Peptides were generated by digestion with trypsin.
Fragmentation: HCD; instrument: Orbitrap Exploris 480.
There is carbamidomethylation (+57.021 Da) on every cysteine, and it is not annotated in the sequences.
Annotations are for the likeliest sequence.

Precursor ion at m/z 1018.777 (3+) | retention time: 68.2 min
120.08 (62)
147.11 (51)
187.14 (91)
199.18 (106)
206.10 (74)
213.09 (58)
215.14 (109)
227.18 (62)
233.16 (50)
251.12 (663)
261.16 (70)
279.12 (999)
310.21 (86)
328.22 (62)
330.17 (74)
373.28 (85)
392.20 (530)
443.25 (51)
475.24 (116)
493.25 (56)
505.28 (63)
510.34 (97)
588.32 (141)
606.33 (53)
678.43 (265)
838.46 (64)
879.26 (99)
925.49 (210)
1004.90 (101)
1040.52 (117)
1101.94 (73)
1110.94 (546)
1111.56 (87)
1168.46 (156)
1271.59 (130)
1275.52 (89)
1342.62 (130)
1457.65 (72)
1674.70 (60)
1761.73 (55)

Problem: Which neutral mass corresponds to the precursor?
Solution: It comes to 3053.309 Da, via (m/z − 1.00728) × 3.

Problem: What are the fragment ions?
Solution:
147.11,y1 +K
373.28,y3 +LL
187.14,y3^2+
510.34,y4 +H
678.43,y6 +PA
838.46,y7 +C
925.49,y8 +S
1040.52,y9 +D
1111.56,y10 +A
1271.59,y11 +C
1342.62,y12 +A
1457.65,y13 +D
1674.70,y15 +GC
1761.73,y16 +S
1004.90,y18^2+ +SC
1110.94,y20^2+ +PD
1168.46,y21^2+ +D
1275.52,y23^2+ +TI
279.12,b2 +MF
392.20,b3 +I
505.28,b4 +I
606.33,b5 +T
1101.94,y20-18^2+
588.32,b5-18
251.12,a2
199.18,internal II-28
213.09,internal DP
215.14,internal IT
227.18,internal II
233.16,internal FI-28
261.16,internal FI
310.21,internal IIT-18
328.22,internal IIT
330.17,internal TID
443.25,internal ITID
120.08,imm. F

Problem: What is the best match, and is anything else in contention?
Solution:
- MFIITIDPDSCSGCDACADSCPAHLLK: 99%

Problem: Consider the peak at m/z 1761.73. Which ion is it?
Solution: The signal at m/z 1761.73 corresponds to y16, namely the last 16 residues (SGCDACADSCPAHLLK), charge 1+.

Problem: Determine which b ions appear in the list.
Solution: b2, b3, b4 and b5.